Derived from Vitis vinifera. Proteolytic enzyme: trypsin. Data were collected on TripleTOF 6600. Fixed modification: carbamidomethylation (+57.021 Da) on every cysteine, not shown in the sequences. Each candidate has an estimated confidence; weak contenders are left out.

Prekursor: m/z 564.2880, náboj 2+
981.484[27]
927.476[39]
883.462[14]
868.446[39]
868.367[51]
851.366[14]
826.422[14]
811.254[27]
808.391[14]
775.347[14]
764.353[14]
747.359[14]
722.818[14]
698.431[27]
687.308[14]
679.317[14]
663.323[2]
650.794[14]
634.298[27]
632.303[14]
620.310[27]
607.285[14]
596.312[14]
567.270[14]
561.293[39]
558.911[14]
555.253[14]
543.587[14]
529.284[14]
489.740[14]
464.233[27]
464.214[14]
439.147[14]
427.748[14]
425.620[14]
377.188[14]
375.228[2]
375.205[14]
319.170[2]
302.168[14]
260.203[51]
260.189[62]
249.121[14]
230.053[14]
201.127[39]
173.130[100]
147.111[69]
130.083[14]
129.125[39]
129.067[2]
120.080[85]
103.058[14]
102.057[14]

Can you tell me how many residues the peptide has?
The peptide is 10 residues long.

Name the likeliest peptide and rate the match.
SLTQHADDLK, probability 99%

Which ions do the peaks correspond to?
147.111 y1, 260.203 y2, 375.228 y3, 561.293 y5, 826.422 y7, 927.476 y8, 464.233 y8++, 201.127 b2, 302.168 b3, 567.270 b5, 377.188 b7++, 868.367 b8, 981.484 b9, 130.083 y1-NH3, 808.391 y7-H2O, 620.310 b6-H2O, 851.366 b8-NH3, 173.130 a2

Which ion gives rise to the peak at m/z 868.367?
The ion observed at m/z 868.367 is b8. It represents the first 8 residues (SLTQHADD), charge 1+.

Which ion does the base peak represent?
The annotation at m/z 173.130 is a2, which stands for the first 2 residues (SL), charge 1+, minus CO.